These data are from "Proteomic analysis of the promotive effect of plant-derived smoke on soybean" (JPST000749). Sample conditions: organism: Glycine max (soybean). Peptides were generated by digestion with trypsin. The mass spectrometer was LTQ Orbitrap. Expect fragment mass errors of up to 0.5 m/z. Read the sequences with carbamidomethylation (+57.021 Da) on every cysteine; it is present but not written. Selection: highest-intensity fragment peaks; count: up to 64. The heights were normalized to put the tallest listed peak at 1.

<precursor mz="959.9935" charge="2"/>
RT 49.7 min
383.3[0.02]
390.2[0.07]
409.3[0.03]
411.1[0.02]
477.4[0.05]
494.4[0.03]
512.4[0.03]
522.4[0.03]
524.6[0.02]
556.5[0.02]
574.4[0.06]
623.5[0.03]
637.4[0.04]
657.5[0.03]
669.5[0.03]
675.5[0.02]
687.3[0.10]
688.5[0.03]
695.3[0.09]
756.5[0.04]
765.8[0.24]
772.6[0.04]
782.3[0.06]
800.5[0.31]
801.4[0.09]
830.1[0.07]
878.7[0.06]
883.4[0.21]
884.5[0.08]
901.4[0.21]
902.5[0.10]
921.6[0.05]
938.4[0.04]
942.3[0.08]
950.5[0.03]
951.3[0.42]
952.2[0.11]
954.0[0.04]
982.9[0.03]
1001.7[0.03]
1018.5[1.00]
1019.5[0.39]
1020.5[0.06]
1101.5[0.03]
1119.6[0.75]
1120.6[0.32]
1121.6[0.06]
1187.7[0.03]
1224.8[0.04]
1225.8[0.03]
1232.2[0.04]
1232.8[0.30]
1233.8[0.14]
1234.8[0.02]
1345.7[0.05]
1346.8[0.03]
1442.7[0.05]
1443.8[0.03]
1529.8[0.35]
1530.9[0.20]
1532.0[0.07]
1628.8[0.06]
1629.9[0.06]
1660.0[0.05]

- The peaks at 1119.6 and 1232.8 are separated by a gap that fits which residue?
  gap=113.2; residue=leucine or isoleucine (L/I); residue mass=113.1

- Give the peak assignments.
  {"1018.5": "y10", "1119.6": "y11", "951.3": "precursor-H2O²⁺", "1019.5": "y10 isotope", "1529.8": "y15", "1120.6": "y11 isotope", "800.5": "b7", "1232.8": "y12", "765.8": "y15²⁺", "901.4": "b8", "883.4": "b8-H2O", "1530.9": "y15 isotope", "1233.8": "y12 isotope", "902.5": "b8 isotope", "687.3": "b6", "695.3": "y7", "801.4": "b7 isotope", "884.5": "b8-H2O isotope", "830.1": "y16²⁺", "782.3": "b7-H2O", "1628.8": "b15", "1629.9": "b15 isotope", "574.4": "b5", "1345.7": "y13", "477.4": "y5", "1442.7": "b13", "1101.5": "y11-H2O", "688.5": "b6 isotope", "1346.8": "y13 isotope", "1443.8": "b13 isotope"}

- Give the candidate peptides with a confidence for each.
  YPEPSLITPPEFASVGSK
Conf.: 99%

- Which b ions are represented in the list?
  b5, b6, b7, b8, b13 and b15.

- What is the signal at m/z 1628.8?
  m/z 1628.8 is due to b15, that is, the first 15 residues (YPEPSLITPPEFASV), charge 1+.

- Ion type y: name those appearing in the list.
  y5, y7, y10, y11, y12, y13, y15 and y16.

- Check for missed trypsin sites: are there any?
  There are none.